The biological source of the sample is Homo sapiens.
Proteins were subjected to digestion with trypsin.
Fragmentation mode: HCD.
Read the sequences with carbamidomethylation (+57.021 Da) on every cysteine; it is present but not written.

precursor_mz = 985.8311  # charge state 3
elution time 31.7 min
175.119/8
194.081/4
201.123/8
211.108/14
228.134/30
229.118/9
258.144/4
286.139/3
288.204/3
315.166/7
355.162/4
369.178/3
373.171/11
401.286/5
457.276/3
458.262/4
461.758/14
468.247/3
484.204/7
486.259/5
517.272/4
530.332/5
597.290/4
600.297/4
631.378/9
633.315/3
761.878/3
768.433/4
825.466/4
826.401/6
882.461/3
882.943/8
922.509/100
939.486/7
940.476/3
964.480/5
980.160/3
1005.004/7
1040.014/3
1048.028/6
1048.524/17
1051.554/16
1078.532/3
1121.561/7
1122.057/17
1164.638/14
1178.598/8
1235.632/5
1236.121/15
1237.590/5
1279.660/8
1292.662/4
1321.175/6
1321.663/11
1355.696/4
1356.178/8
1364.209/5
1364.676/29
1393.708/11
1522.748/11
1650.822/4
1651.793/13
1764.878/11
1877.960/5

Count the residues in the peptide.
Number of residues: 26.

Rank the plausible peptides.
VQSGLDLFSMLLEQ(deam)NDLEPGHTELLR, probable, 90%; alternatively VQSGLDLFSMLLEQN(deam)DLEPGHTELLR, unlikely, 5%
Too few site-determining ions to place the modification firmly.

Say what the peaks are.
m/z 175.119: y1+
m/z 288.204: y2+
m/z 401.286: y3+
m/z 530.332: y4+
m/z 631.378: y5+
m/z 768.433: y6+
m/z 825.466: y7+
m/z 922.509: y8+
m/z 461.758: y8++
m/z 1051.554: y9+
m/z 1164.638: y10+
m/z 1279.660: y11+
m/z 1393.708: y12+
m/z 1522.748: y13+
m/z 761.878: y13++
m/z 1651.793: y14+
m/z 826.401: y14++
m/z 1764.878: y15+
m/z 882.943: y15++
m/z 1877.960: y16+
m/z 939.486: y16++
m/z 1005.004: y17++
m/z 1048.524: y18++
m/z 1122.057: y19++
m/z 1178.598: y20++
m/z 1236.121: y21++
m/z 1292.662: y22++
m/z 1321.175: y23++
m/z 1364.676: y24++
m/z 228.134: b2+
m/z 315.166: b3+
m/z 600.297: b6+
m/z 1078.532: b10+
m/z 517.272: y9-H2O++
m/z 1040.014: y18-NH3++
m/z 1356.178: y24-NH3++
m/z 211.108: b2-NH3+
m/z 355.162: b4-NH3+
m/z 468.247: b5-NH3+
m/z 980.160: prec-NH3+++
m/z 201.123: int(LD-CO)
m/z 229.118: int(LD)
m/z 258.144: int(SGL)
m/z 286.139: int(GLD)
m/z 373.171: int(SGLD)

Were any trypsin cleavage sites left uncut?
None were missed.

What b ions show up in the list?
b2, b3, b6 and b10.

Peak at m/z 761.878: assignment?
That's y13++ at m/z 761.878, in other words the last 13 residues (QNDLEPGHTELLR), charge 2+.

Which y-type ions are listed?
y1, y2, y3, y4, y5, y6, y7, y8, y9, y10, y11, y12, y13, y14, y15, y16, y17, y18, y19, y20, y21, y22, y23 and y24.